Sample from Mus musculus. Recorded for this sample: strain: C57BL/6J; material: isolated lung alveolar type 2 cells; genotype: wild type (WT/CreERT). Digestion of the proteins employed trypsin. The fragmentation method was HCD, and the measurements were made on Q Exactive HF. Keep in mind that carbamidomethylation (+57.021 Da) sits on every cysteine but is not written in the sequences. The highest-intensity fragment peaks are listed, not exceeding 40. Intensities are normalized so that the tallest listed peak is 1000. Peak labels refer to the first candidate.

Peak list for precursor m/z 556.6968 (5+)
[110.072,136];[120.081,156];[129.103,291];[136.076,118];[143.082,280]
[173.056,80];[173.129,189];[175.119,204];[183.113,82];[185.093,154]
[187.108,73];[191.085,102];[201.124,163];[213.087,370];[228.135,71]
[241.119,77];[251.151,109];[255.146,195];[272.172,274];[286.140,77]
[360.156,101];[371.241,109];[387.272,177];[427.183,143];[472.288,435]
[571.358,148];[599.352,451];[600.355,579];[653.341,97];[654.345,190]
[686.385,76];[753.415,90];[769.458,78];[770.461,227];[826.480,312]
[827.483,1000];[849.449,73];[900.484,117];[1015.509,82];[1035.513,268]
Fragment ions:
175.12	y1
272.17	y2
371.24	y3
472.29	y4
571.36	y5
686.39	y6
849.45	y7
1035.51	y9
201.12	b2
255.15	y2-NH3
228.14	y4-NH3²⁺
183.11	b2-H2O
173.13	a2
427.18	int. PDVD
110.07	imm H
136.08	imm Y
Hits:
#1 ISMPDVDLHLKGPNVKGEYDVTVPR	90%
PTMs: none | Theoretical neutral mass: 2778.4375 Da | Precursor mass error: +3.7 ppm | Backbone bonds with an ion: 9 of 24 | Source protein: AHNAK nucleoprotein (Ahnak, E9Q616) | Species: Mus musculus | Residues the ladder does not order: I1-S2, M3-K16, G17-E18
Probable second peptide in the scan: DGLGGLPDIVR, 2+, precursor 556.31. Ions: b2 173.06, b3 286.14, y3 387.27, y5 599.35, y7 769.46, y8 826.48